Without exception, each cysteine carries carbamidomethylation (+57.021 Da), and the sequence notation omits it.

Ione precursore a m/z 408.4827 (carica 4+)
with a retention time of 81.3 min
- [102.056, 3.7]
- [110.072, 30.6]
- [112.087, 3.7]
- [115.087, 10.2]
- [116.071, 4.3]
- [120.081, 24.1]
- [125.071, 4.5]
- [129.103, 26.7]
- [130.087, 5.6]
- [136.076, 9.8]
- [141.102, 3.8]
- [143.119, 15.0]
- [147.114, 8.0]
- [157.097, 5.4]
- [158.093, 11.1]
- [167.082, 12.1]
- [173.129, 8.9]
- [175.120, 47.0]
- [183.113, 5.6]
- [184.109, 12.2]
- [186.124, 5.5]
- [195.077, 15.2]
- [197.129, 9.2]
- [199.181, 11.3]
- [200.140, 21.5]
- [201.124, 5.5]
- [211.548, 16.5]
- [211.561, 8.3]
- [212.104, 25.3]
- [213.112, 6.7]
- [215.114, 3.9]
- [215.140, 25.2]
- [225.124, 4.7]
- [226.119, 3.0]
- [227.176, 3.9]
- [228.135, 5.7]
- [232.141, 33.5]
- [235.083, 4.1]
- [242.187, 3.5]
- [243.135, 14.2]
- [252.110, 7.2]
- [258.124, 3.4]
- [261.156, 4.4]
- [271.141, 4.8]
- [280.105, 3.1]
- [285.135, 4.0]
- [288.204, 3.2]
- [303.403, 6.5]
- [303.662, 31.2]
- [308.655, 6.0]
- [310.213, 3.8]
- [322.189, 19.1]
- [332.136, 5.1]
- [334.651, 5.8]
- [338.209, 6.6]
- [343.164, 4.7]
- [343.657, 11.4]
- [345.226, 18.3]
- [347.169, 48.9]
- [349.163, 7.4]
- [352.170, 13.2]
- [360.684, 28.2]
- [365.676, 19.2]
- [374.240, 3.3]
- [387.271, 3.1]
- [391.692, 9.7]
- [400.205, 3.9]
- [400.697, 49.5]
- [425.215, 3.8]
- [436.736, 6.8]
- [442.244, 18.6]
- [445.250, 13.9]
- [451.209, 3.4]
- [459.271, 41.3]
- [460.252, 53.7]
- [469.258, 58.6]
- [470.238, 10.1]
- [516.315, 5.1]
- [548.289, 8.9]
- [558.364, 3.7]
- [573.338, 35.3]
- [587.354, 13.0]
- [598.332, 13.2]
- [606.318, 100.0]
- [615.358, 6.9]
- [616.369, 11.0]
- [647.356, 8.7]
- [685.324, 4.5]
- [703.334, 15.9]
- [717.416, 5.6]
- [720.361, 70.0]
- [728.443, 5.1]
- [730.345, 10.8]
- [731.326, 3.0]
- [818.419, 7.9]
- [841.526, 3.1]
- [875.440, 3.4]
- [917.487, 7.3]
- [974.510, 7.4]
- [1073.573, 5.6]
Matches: {"KKENFNGVVGVNLGR": "99%"}
Mods: none
Molecular formula: C71H119N23O21
Theoretical neutral mass: 1629.8951 Da
Error: +4.0 ppm
Bonds covered: 10 of 14
Protein: Dihydroorotate dehydrogenase (quinone), mitochondrial (Dhod, P32748)
Location: 173-187
Ions assigned: {"102.056": "imm. E", "112.087": "imm. R-NH3", "120.081": "imm. F", "129.103": "b2++", "158.093": "y1-NH3", "175.120": "y1", "215.114": "y2-NH3", "232.141": "y2", "345.226": "y3", "442.244": "y4-NH3", "459.271": "y4", "598.332": "y6-NH3", "615.358": "y6", "647.356": "b5", "818.419": "b7", "917.487": "b8", "1073.573": "b10"}

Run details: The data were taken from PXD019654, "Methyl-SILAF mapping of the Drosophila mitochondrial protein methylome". The material is from Drosophila melanogaster. Enzyme used for proteolysis: trypsin. These are HCD spectra.